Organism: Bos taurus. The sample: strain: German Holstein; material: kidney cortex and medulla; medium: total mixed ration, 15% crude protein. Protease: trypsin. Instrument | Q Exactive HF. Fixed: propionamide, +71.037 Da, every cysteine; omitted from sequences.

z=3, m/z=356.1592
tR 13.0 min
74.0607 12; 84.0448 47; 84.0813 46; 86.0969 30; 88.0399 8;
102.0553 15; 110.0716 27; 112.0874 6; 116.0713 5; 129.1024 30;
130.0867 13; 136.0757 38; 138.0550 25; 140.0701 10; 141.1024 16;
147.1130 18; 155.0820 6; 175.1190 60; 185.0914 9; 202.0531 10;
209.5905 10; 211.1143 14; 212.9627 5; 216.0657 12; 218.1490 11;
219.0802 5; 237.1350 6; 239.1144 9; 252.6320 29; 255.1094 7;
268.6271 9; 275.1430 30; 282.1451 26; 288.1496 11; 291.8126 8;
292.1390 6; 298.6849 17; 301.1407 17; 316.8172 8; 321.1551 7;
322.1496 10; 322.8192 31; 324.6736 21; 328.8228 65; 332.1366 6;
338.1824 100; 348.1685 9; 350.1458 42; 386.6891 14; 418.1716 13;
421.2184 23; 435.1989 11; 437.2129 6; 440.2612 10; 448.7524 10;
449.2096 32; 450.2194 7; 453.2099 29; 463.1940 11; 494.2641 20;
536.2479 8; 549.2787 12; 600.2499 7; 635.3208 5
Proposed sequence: ETHVM[+15.9949]DYR (confident)
PTMs: oxidation on M5
Chemical formula: C44H67N13O16S
Theoretical neutral mass: 1065.4549 Da
Precursor mass error: +0.8 ppm
Bond coverage: 4 of 7
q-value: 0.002
Protein match: Proteasome activator complex subunit 2 (PSME2, Q5E9G3)
Protein positions: 181-188
Protein's organism: Bos taurus
Precursor neutral mass: 1065.456 Da
Labelled peaks: 74.06 imm T, 84.04 imm E-H2O, 88.04 imm D, 102.06 a1, 110.07 imm H, 112.09 imm R-NH3, 136.08 imm Y, 175.12 y1, 321.16 y2-NH3, 338.18 y2, 350.15 b3-H2O, 435.20 y3-H2O, 449.21 b4-H2O, 453.21 y3, 536.25 y4-CH4SO, 600.25 y4